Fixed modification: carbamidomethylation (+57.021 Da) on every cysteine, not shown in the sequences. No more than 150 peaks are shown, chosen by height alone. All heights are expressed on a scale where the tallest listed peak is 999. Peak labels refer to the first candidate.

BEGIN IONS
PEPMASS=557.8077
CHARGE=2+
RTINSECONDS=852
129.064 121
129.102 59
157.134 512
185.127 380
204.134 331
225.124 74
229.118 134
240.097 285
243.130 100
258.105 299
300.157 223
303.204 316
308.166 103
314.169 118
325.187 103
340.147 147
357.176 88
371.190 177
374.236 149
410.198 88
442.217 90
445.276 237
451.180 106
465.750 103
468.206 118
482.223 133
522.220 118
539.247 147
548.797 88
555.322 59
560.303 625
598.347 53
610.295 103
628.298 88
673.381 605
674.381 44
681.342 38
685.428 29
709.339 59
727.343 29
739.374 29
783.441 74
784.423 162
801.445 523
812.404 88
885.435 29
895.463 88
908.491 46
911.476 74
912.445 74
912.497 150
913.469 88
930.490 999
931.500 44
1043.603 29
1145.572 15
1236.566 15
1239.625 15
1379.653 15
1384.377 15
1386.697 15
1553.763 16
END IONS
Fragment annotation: 204.134 y2, 303.204 y3, 374.236 y4, 445.276 y5, 560.303 y6, 673.381 y7, 801.445 y8, 930.490 y9, 465.750 y9^2+, 185.127 b2, 314.169 b3, 555.322 b5, 812.404 b8, 911.476 b9, 129.102 y1-H2O, 783.441 y8-H2O, 784.423 y8-NH3, 913.469 y9-NH3, 157.134 a2, 548.797 precursor-H2O^2+, 229.118 internal-LD, 300.157 internal-LDA, 357.176 internal-QLD, 371.190 internal-LEQ, 674.381 y7 isotope, 931.500 y9 isotope
Shortlist:
1. ALEQLDAAVGK (99%)
Molecular formula: C48H83N13O17
Mass error: -1.9 ppm
Matched intensity: 68%
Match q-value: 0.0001
Observed mass: 1113.601 Da

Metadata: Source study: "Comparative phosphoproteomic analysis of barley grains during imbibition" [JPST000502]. Experimental condition: organism: Hordeum vulgare; strain: Golden Promise; material: embryo; extract: phosphopeptide enrichment (HAMMOC, titania). Peptides were produced with trypsin as the protease. Mass spectrometer used: TripleTOF 5600.